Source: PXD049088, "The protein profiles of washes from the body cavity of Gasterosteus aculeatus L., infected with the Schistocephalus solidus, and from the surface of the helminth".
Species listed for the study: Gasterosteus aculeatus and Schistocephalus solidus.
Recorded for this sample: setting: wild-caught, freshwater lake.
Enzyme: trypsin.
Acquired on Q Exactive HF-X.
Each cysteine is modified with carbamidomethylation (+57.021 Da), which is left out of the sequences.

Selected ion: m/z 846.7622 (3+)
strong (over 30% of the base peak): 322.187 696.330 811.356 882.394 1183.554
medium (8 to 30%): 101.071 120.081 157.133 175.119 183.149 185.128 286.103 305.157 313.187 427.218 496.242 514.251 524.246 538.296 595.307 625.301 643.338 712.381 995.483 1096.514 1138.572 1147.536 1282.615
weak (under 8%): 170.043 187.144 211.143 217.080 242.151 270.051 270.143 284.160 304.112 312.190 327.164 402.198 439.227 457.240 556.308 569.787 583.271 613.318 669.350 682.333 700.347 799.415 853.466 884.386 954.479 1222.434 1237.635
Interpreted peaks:
* 101.07 = imm. Q
* 120.08 = imm. F
* 157.13 = a2
* 175.12 = y1
* 183.15 = int. PI-CO
* 185.13 = b2
* 211.14 = int. PI
* 217.08 = int. TD
* 242.15 = int. LQ
* 284.16 = int. VSP
* 286.10 = int. TDS-H2O
* 304.11 = int. TDS
* 305.16 = y2-NH3
* 312.19 = int. PIT
* 313.19 = b3
* 322.19 = y2
* 427.22 = int. PITD
* 439.23 = b5-H2O
* 457.24 = b5
* 514.25 = int. PITDS
* 524.25 = y4
* 538.30 = b6-H2O
* 556.31 = b6
* 583.27 = y11-H2O²⁺
* 613.32 = int. PITDSV
* 625.30 = y5
* 643.34 = b7
* 696.33 = y6
* 811.36 = y7
* 882.39 = y8
* 995.48 = y9
* 1096.51 = y10
* 1138.57 = b12-H2O
* 1183.55 = y11
* 1237.64 = b13-H2O
* 1282.62 = y12
Interpretation: ALQGSVSPITDSVVSTIADATSDFR as its M+1 isotope
Probability correct: 99%
Calculated mass: 2536.2657 Da | Measured neutral mass: 2537.265 Da (M+1 peak)